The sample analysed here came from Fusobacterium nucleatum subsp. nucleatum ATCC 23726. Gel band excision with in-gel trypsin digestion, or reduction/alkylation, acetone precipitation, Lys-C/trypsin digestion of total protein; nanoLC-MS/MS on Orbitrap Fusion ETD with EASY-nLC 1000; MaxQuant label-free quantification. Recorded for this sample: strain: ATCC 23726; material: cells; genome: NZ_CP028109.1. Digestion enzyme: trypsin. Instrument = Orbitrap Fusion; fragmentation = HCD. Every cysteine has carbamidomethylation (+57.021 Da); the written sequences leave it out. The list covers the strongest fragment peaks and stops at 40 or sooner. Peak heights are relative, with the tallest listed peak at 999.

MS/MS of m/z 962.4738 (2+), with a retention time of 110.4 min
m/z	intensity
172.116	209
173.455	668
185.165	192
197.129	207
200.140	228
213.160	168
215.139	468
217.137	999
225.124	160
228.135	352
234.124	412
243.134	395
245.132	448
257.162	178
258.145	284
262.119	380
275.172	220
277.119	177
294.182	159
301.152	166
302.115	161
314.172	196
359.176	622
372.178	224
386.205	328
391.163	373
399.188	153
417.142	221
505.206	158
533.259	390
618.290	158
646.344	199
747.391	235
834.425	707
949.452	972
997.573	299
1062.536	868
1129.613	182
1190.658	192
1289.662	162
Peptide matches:
1. MINFENILN[+0.9840]STLEEQK - secure
Mods: deamidation on N9
Formula: C83H134N20O30S
Precursor mass error: +1.8 ppm
Order not fixed by the main ion series: M1-I2, F4-E5, N6-I7, Q15-K16
Peak assignments: 275.17 (y2) | 533.26 (y4) | 646.34 (y5) | 747.39 (y6) | 834.43 (y7) | 949.45 (y8) | 1062.54 (y9) | 1289.66 (y11) | 245.13 (b2) | 359.18 (b3) | 257.16 (y2-H2O) | 258.15 (y2-NH3) | 386.21 (y3-H2O) | 217.14 (a2) | 197.13 (int(TL-H2O)) | 200.14 (int(IN-CO)) | 215.14 (int(TL)) | 225.12 (int(LE-H2O)) | 228.14 (int(IN)) | 234.12 (int(NF-CO)) | 243.13 (int(LE)) | 262.12 (int(NF)) | 277.12 (int(FE)) | 372.18 (int(LEE)) | 391.16 (int(NFE)) | 505.21 (int(NFEN))